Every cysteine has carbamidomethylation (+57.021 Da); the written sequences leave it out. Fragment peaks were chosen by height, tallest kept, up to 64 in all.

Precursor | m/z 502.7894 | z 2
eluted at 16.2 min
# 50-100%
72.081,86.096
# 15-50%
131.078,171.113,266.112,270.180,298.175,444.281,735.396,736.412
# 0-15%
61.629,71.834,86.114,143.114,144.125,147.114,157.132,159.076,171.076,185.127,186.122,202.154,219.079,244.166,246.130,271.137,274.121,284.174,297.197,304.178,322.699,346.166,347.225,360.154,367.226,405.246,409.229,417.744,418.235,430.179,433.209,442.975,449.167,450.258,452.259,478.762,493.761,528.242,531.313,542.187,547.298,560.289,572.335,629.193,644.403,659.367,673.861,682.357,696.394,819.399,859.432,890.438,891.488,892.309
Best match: LGVYQPSIK - secure, 99%
Theoretical neutral mass: 1003.5702 Da | Precursor mass error: -6.0 ppm | Intensity explained: 51% | Bond coverage: 7 of 8 | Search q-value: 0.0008 | Species: Equus caballus | Measured neutral mass: 1003.564 Da | Residues whose order the peaks leave open: S7-I8
Assignments:
| m/z | ion |
|---|---|
| 147.114 | y1 |
| 347.225 | y3 |
| 444.281 | y4 |
| 572.335 | y5 |
| 735.396 | y6 |
| 417.744 | y7++ |
| 891.488 | y8 |
| 171.113 | b2 |
| 270.180 | b3 |
| 409.229 | y7-NH3++ |
| 143.114 | a2 |
| 298.175 | int(PSI) |
| 72.081 | V immonium |
| 86.096 | L/I immonium |

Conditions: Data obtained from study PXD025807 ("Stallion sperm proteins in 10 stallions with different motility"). In terms of species, the sample is from Equus caballus. Experimental condition: material: spermatozoa; method: reversed-phase UHPLC, positive ESI, Q-TOF, auto MS/MS, label-free. The digesting enzyme was trypsin. These are CID spectra.